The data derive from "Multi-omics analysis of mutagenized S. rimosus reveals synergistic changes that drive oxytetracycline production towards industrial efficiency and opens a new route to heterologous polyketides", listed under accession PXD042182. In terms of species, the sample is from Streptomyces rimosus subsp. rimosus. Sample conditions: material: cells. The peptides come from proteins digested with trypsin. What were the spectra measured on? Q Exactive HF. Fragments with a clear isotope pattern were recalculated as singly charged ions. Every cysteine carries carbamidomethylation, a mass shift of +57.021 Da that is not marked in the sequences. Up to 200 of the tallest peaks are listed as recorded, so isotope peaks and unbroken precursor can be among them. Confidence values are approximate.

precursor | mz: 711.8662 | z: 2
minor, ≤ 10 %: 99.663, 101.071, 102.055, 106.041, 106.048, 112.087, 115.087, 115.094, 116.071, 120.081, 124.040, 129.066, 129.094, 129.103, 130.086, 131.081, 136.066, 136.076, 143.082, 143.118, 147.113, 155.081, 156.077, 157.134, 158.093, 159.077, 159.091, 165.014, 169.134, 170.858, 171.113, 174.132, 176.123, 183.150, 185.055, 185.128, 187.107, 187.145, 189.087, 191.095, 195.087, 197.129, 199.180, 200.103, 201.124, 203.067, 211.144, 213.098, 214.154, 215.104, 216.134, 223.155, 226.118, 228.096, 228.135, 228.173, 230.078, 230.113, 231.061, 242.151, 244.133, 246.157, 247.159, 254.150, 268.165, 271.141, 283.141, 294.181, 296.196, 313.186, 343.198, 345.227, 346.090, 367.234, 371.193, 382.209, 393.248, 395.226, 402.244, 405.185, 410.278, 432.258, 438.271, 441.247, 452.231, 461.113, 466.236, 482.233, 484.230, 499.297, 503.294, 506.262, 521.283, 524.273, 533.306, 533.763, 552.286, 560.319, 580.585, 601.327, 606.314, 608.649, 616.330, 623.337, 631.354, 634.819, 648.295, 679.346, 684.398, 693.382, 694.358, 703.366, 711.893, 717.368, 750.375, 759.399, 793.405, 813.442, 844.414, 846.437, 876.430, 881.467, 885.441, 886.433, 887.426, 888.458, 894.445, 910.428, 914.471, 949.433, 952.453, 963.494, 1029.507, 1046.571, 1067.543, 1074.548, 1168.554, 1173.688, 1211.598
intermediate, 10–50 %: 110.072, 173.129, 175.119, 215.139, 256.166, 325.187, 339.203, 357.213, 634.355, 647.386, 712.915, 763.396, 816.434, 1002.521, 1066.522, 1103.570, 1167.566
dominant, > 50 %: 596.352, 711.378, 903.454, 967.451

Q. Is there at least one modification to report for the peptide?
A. Yes, as follows: oxidation on M7.

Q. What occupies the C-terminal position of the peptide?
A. Arginine, symbol R.

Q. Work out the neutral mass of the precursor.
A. 1421.718 Da, i.e. (m/z − 1.00728) × 2.

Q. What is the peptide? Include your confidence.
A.
* AAITVGM(+15.99)ETTSVAR (prob. 99%)

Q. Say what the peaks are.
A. 175.12 y1 +R, 246.16 y2 +A, 345.23 y3 +V, 432.26 y4 +S, 533.31 y5 +T, 634.36 y6 +T, 763.40 y7 +E, 910.43 y8 +M(+15.99), 967.45 y9 +G, 484.23 y9++, 1066.52 y10 +V, 533.76 y10++, 1167.57 y11 +T, 143.08 b2 +AA, 256.17 b3 +I, 357.21 b4 +T, 158.09 y1-NH3, 846.44 y8-CH4SO, 903.45 y9-CH4SO, 949.43 y9-H2O, 452.23 y9-CH4SO++, 1002.52 y10-CH4SO, 1103.57 y11-CH4SO, 339.20 b4-H2O, 438.27 b5-H2O, 115.09 a2, 228.17 a3, 102.06 imm E, 112.09 imm R-NH3, 176.12 y1 isotope, 247.16 y2 isotope

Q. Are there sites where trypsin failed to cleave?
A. No, none.

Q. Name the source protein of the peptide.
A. Cupin domain protein (SRIMR7_19410, A0ABY3Z7A2), residues 60 to 73.

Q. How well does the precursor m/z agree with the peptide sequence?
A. With a calculated m/z of 711.8665, the error comes to -0.4 ppm.